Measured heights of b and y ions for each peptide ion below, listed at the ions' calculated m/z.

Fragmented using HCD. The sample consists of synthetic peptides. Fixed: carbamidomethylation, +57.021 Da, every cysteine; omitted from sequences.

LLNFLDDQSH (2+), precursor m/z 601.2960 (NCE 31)
156.077 (100) (y1);
227.175 (27) (b2);
243.109 (14) (y2);
341.218 (22) (b3);
371.167 (5) (y3);
486.194 (14) (y4);
488.287 (8) (b4);
601.221 (25) (y5);
714.305 (33) (y6);
861.374 (22) (y7);
975.417 (40) (y8)

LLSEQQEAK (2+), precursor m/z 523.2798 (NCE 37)
147.113 (21) (y1);
218.150 (20) (y2);
227.175 (29) (b2);
314.207 (4) (b3);
347.193 (13) (y3);
466.738 (2) (y8++);
475.251 (13) (y4);
603.310 (18) (y5);
732.352 (19) (y6);
819.384 (100) (y7);
932.468 (19) (y8)

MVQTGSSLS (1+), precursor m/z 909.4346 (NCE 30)
219.134 (6) (y2);
231.116 (43) (b2);
359.175 (100) (b3);
393.198 (4) (y4);
450.219 (6) (y5);
460.222 (40) (b4);
517.244 (24) (b5);
551.267 (27) (y6);
604.276 (14) (b6);
679.326 (19) (y7);
691.308 (10) (b7);
804.392 (6) (b8)